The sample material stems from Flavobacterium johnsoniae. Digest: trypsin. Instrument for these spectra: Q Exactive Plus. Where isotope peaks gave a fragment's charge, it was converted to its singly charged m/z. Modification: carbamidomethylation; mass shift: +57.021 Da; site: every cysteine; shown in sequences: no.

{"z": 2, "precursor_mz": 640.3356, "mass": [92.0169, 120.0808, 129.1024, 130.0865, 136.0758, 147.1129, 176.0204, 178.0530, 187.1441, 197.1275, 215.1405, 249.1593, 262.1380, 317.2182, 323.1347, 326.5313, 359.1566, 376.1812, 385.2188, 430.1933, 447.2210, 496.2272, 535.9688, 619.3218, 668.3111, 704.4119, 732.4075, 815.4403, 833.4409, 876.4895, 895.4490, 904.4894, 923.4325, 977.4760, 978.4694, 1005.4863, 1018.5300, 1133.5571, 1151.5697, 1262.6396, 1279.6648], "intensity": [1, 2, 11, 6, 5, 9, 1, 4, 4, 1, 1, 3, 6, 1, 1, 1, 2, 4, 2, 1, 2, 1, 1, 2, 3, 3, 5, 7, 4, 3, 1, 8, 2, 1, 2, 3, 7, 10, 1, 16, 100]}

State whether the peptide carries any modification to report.
None to report.

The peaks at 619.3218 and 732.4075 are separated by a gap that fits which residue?
The gap amounts to 113.0857; the matching residue is leucine or isoleucine (L/I) at residue mass 113.0841.

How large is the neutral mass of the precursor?
M = (m/z − 1.00728) × 2 = 1278.657 Da.

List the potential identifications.
RVEFSITANDK (firm)

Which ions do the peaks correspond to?
mz,ion
147.1129,y1
262.1380,y2
376.1812,y3
447.2210,y4
895.4490,y8
385.2188,b3
619.3218,b5
732.4075,b6
833.4409,b7
904.4894,b8
1018.5300,b9
1133.5571,b10
129.1024,y1-H2O
130.0865,y1-NH3
359.1566,y3-NH3
430.1933,y4-NH3
815.4403,b7-H2O
704.4119,a6
876.4895,a8
1279.6648,parent
120.0808,imm(F)

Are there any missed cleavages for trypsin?
The peptide has 1, after R1.